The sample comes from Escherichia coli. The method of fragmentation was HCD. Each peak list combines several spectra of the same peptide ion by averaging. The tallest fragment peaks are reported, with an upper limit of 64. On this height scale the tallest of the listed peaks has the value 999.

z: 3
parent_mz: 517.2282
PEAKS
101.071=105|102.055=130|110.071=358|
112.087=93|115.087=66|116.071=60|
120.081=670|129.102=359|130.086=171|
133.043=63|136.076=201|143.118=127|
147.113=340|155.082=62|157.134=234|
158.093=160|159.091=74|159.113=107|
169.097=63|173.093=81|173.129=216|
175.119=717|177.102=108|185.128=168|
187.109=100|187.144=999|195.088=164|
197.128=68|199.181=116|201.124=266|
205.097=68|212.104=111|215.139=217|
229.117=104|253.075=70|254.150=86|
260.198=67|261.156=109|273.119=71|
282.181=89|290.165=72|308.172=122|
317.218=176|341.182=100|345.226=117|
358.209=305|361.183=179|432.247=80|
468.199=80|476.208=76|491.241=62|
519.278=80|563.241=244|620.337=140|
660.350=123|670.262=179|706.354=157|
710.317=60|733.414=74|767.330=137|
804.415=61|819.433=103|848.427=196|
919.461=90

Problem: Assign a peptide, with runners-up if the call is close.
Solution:
#1 HGLC[Carbamidomethyl]SDLGFSDADR (secure, 99%)

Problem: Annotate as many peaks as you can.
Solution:
ion	m/z
y(1)	175.119
Imm-F	120.081
Imm-H	110.071
y(5)	563.241
y(3)	361.183
b(6)	670.262
b(2)	195.088
y(1)-NH3	158.093
y(7)	767.330
b(3)	308.172
Imm-R-NH3	112.087
b(4)	468.199
y(4)	476.208
y(2)-NH3	273.119
Imm-C(cam)	133.043
y(6)	710.317

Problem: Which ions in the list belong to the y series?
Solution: y1, y3, y4, y5, y6 and y7.

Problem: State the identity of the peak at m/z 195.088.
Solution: Assignment for m/z 195.088: b(2), i.e. the first 2 residues (HG), charge 1+.

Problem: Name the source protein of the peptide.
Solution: Adenylyl-sulfate kinase (cysC, P0A6J1), residues 69 to 82.